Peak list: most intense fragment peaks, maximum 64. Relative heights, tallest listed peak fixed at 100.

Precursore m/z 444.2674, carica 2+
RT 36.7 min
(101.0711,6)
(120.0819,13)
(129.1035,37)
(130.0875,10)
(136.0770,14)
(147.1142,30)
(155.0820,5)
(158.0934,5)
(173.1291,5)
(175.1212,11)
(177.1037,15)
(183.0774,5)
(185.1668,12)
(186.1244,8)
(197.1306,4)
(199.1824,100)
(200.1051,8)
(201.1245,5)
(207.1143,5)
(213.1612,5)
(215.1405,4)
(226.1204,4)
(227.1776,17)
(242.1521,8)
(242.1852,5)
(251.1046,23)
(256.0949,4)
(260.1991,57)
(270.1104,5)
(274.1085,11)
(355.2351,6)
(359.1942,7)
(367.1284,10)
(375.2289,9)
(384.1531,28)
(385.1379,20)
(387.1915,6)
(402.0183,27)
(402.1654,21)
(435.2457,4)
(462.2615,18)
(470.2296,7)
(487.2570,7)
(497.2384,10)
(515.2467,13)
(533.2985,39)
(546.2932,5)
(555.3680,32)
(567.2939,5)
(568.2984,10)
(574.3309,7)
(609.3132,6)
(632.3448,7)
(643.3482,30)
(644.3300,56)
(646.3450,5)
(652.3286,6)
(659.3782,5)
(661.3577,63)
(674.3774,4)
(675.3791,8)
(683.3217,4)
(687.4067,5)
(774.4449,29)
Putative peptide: IIQASDIK, probability 99%
Modified residues: none
Chemical formula: C39H70N10O13
Theoretical neutral mass: 886.5124 Da
Matched intensity: 59%
Bonds covered: 7 of 7
Observed mass: 886.520 Da
Fragment assignments: 199.1824 [a2+]; 661.3577 [y6+]; 260.1991 [y2+]; 644.3300 [y6-NH3+]; 533.2985 [y5+]; 129.1035 [y1-H2O+]; 643.3482 [y6-H2O+]; 147.1142 [y1+]; 774.4449 [y7+]; 402.1654 [int. QASD]; 462.2615 [y4+]; 227.1776 [b2+]; 274.1085 [int. ASD]; 130.0875 [y1-NH3+]; 375.2289 [y3+]; 200.1051 [int. QA]; 242.1521 [int. IQ]; 387.1915 [int. ASDI]; 101.0711 [imm(Q)]; 355.2351 [b3+]; 256.0949 [int. ASD-H2O]

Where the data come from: The proteins underwent trypsin digestion. Setup: Orbitrap Fusion Lumos, HCD.